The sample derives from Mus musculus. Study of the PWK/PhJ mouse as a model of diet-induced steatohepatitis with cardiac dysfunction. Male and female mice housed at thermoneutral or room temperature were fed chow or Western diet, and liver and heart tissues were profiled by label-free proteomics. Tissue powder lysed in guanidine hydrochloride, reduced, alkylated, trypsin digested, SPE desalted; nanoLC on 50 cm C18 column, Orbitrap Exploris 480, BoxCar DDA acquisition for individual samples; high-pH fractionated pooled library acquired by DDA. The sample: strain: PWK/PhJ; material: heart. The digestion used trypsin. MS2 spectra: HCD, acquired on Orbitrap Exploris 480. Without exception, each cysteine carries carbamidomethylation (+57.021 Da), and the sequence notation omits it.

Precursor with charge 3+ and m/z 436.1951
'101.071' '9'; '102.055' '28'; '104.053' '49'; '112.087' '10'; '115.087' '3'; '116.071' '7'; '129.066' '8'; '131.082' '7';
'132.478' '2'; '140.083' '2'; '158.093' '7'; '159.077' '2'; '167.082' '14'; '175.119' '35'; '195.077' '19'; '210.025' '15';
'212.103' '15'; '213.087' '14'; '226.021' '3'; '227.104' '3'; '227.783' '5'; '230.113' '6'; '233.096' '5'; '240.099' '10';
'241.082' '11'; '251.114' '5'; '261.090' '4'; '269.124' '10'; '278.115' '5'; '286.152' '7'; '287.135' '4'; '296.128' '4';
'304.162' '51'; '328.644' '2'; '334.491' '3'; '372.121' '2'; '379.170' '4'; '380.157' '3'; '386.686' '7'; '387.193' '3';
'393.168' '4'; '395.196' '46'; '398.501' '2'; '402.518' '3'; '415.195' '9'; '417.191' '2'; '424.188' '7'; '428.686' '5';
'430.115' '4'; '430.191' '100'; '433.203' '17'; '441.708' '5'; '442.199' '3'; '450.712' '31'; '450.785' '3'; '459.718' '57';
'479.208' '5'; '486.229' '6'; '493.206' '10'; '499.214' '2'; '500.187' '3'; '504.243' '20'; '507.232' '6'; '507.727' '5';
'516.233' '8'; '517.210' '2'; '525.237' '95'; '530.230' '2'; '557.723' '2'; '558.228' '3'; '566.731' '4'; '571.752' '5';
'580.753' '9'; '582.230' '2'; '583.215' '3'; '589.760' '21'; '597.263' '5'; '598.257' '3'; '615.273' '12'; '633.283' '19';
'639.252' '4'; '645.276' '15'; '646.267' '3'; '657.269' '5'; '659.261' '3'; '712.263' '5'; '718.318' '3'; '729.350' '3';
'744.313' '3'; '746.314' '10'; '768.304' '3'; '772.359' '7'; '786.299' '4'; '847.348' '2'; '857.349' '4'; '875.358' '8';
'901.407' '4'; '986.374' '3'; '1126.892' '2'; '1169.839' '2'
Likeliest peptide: QEMEREAEER, probability 99%
Elemental formula: C50H83N17O22S; Error: +1.2 ppm; Intensity explained: 71%; Bonds covered: 9 of 9; Protein match: Troponin I, cardiac muscle (Tnni3, P48787); Organism: Mus musculus; Neutral mass: 1305.563 Da; Order taken from the database: none
Annotated peaks: a1 101.071 | imm E 102.055 | imm M 104.053 | imm R-NH3 112.087 | y1-NH3 158.093 | y1 175.119 | a2 230.113 | internal EM-CO 233.096 | b2-H2O 240.099 | b2-NH3 241.082 | internal EM 261.090 | y2-H2O 286.152 | y2-NH3 287.135 | y2 304.162 | b5-H2O^2+ 328.644 | b3-NH3 372.121 | y6-NH3^2+ 386.686 | b6-H2O^2+ 393.168 | y6^2+ 395.196 | y3-H2O 415.195 | internal MER 417.191 | b7-H2O^2+ 428.686 | precursor-H2O^3+ 430.191 | y3 433.203 | y7-H2O^2+ 450.712 | y7^2+ 459.718 | y4-H2O 486.229 | b8-H2O^2+ 493.206 | y4 504.243 | y8-H2O^2+ 516.233 | y8^2+ 525.237 | b9-H2O^2+ 557.723 | b9^2+ 566.731 | y9-H2O^2+ 580.753 | y9^2+ 589.760 | y5-H2O 615.273 | y5 633.283 | b5-NH3 657.269 | y6-NH3 772.359 | b7-NH3 857.349 | y7-NH3 901.407